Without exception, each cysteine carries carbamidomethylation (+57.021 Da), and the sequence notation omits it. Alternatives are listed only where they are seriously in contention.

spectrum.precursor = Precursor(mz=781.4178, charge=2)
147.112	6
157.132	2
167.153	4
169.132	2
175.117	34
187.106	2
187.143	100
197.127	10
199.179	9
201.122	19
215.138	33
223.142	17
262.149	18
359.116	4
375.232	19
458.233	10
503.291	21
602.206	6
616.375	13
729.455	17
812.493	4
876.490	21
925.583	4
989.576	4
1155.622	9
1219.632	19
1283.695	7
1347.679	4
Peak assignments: y1 (175.117); y2 (262.149); y3 (375.232); y4 (503.291); y5 (616.375); y6 (729.455); y7 (876.490); y8 (989.576); y10 (1219.632); y11 (1347.679); b2 (215.138); y7-CH4SO (812.493); y8-CH4SO (925.583); y10-CH4SO (1155.622); y11-CH4SO (1283.695); b2-H2O (197.127); a2 (187.143); int. LS (201.122); int. QN(+0.98)D (359.116)
Sequence: TIQN(+0.98)DIM(+15.99)LLQLSR [0.90]
Modifications: deamidation on N4 and oxidation on M7
Formula: C66H116N18O23S
Mass error: +1.9 ppm
Intensity explained: 86%
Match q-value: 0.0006
Protein: Cathepsin G (CTSG, P08311)
Position in protein: 104-116

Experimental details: Derived from Homo sapiens. Recorded for this sample: material: dental calculus. Enzyme used for proteolysis: trypsin. Instrument used: Q Exactive.